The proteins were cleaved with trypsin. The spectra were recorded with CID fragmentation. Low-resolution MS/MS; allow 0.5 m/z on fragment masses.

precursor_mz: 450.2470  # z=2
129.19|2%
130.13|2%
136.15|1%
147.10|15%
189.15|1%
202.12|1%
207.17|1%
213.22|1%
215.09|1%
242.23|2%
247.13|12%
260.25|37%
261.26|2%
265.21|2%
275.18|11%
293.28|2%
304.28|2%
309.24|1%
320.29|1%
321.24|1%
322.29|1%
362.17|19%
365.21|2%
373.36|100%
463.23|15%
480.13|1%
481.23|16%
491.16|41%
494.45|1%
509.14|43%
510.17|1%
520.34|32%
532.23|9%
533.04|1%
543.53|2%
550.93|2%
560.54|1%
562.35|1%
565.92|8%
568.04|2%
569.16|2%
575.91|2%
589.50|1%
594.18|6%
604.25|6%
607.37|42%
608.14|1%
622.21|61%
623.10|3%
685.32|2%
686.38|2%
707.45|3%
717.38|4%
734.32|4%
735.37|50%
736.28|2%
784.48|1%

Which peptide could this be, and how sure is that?
EYSFLIK
Probability: 98%

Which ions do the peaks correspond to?
y1 +K = 147.10 | y2 +I = 260.25 | y3 +L = 373.36 | y4 +F = 520.34 | y5 +S = 607.37 | y1-NH3 = 130.13 | y2-H2O = 242.23 | b2-H2O = 275.18 | b3-H2O = 362.17 | b4-H2O = 509.14 | b5-H2O = 622.21 | b6-H2O = 735.37 | b4-H2O isotope = 510.17 | b5-H2O isotope = 623.10 | b6-H2O isotope = 736.28

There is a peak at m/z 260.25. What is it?
The peak at m/z 260.25 is the ion y2, which here means the last 2 residues (IK), charge 1+.

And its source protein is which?
Adventurous gliding motility protein U (B9G79_14345, A0A1Z3NB59, Bdellovibrio bacteriovorus), residues 261 to 267; number of other genes with the same peptide: 1.

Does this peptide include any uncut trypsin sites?
None.

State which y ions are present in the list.
y1, y2, y3, y4 and y5.